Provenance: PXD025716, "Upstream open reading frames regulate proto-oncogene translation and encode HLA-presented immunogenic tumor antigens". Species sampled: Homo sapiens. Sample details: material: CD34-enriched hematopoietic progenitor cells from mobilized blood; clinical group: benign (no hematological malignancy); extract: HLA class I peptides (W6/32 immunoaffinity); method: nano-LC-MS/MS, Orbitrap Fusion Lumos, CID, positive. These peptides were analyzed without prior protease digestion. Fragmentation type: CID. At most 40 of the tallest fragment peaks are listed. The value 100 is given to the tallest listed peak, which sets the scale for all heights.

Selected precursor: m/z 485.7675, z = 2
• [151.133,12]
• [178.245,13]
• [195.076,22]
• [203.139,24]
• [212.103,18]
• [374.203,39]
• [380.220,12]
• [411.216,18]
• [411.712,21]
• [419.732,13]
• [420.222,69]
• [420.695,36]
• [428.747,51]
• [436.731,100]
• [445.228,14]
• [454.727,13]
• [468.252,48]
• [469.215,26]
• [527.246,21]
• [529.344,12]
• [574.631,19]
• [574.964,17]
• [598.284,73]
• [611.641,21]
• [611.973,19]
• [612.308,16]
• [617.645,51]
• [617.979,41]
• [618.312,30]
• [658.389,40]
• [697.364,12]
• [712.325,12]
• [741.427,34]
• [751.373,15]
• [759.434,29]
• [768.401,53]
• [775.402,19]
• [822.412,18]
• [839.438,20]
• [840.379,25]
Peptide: NPTERVAAL
Chance of being right: 0.99
Modifications: none
Theoretical neutral mass: 969.5243 Da
Backbone bonds with an ion: 7 of 8
From protein: Uncharacterized protein KIAA2013 (KIAA2013, Q8IYS2)
Residues: 210-218
Species: Homo sapiens
Labelled peaks: 420.222 b8 2+; 768.401 b7; 428.747 y8 2+; 658.389 y6; 741.427 y7-H2O; 759.434 y7; 203.139 y2; 195.076 b2-NH3; 411.712 b8-NH3 2+; 839.438 b8; 822.412 b8-NH3; 212.103 b2; 411.216 b8-H2O 2+; 751.373 b7-NH3; 529.344 y5; 697.364 b6; 380.220 y7 2+